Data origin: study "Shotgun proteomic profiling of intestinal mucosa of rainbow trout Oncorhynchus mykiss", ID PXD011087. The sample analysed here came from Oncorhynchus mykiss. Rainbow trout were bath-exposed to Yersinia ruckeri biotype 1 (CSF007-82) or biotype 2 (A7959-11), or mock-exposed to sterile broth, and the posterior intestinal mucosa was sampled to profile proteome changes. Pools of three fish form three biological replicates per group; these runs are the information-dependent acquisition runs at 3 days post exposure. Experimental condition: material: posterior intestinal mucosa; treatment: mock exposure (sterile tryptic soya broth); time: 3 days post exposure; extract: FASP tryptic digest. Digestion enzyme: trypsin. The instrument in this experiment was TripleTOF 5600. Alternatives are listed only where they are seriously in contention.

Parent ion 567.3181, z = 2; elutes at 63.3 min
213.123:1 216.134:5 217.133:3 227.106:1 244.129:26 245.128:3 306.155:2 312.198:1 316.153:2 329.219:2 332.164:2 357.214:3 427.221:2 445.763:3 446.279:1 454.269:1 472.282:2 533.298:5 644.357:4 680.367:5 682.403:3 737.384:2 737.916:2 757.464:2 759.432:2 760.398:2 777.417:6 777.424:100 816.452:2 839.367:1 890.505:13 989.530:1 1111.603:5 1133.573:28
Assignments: 777.424 (y7+), 244.129 (b3+), 890.505 (y8+), 533.298 (y5+), 680.367 (y6+), 216.134 (a3+), 357.214 (b4+), 245.128 (internal PF), 217.133 (internal PF-CO), 445.763 (y8++), 760.398 (y7-NH3+), 329.219 (a4+), 446.279 (y4+), 454.269 (b5+)
Ranking:
* SGVLPFSIGTR	99%
Elemental formula: C51H84N14O15 | Monoisotopic mass: 1132.6241 Da | Share of listed intensity explained: 72% | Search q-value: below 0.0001 | Precursor neutral mass: 1132.622 Da